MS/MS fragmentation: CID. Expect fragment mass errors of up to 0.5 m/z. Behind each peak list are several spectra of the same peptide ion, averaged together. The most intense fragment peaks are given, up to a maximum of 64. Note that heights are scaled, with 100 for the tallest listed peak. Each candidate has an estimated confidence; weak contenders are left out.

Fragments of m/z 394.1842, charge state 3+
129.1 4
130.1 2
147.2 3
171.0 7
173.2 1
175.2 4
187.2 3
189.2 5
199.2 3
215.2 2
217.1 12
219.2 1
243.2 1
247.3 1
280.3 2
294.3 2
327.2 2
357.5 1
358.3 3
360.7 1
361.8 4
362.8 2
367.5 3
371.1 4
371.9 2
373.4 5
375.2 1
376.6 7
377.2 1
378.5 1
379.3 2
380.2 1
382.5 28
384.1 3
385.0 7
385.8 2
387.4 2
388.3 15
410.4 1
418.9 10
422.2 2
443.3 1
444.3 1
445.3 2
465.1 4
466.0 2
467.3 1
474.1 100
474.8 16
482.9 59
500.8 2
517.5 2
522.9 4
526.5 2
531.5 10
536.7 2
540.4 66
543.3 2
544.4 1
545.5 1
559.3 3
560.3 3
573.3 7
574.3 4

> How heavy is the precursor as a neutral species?
Result 1179.531 Da; calc: (m/z − 1.00728) × 3.

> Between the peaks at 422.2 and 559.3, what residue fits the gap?
They sit 137.1 apart, and that matches histidine (H) (residue mass 137.1).

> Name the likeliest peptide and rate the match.
TDQNYHQFK
ID confidence: 0.99

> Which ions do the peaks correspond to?
147.2 = y(1) | 422.2 = y(3) | 559.3 = y(4) | 361.8 = y(5)^2+ | 418.9 = y(6)^2+ | 482.9 = y(7)^2+ | 540.4 = y(8)^2+ | 217.1 = b(2) | 531.5 = y(8)-18^2+ | 388.3 = precursor-18^3+

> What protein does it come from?
C-4 methylsterol oxidase erg25 (erg25, Q9UUH4), residues 276 to 284.